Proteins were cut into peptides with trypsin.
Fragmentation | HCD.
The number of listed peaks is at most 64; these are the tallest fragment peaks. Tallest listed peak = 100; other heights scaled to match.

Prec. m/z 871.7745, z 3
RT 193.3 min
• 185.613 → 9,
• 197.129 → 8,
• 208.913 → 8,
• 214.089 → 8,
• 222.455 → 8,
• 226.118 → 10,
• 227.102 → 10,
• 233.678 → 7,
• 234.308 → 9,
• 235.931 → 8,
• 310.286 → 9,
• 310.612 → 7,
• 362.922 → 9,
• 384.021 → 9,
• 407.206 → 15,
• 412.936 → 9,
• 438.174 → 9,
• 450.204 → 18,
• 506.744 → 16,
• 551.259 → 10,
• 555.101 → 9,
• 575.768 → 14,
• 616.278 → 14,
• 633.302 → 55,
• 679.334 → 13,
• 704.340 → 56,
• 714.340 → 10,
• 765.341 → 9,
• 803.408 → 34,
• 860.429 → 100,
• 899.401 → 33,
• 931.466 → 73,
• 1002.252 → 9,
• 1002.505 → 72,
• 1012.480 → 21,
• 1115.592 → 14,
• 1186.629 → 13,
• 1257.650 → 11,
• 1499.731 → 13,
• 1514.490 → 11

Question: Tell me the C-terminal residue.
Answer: Arginine, i.e. R.

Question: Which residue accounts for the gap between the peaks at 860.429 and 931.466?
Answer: A gap of 71.037 fits alanine (A), residue mass 71.037.

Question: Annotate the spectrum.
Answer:
m/z 407.206: y3
m/z 633.302: y5
m/z 704.340: y6
m/z 803.408: y7
m/z 860.429: y8
m/z 931.466: y9
m/z 1002.505: y10
m/z 1115.592: y11
m/z 1186.629: y12
m/z 1257.650: y13
m/z 438.174: b4
m/z 551.259: b5
m/z 899.401: b8
m/z 450.204: b8^2
m/z 1012.480: b9
m/z 506.744: b9^2
m/z 616.278: y5-17
m/z 227.102: internal PE

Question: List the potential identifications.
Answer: GEHNLYNALSSVAAALAAGVAPETMR, probability 99%

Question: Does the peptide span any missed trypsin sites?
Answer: No missed cleavages.

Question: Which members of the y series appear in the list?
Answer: y3, y5, y6, y7, y8, y9, y10, y11, y12 and y13.

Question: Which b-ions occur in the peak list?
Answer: b4, b5, b8 and b9.

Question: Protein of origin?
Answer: UDP-N-acetylmuramoylalanine--D-glutamate ligase (murD, Q8KGD2), residues 293 to 318.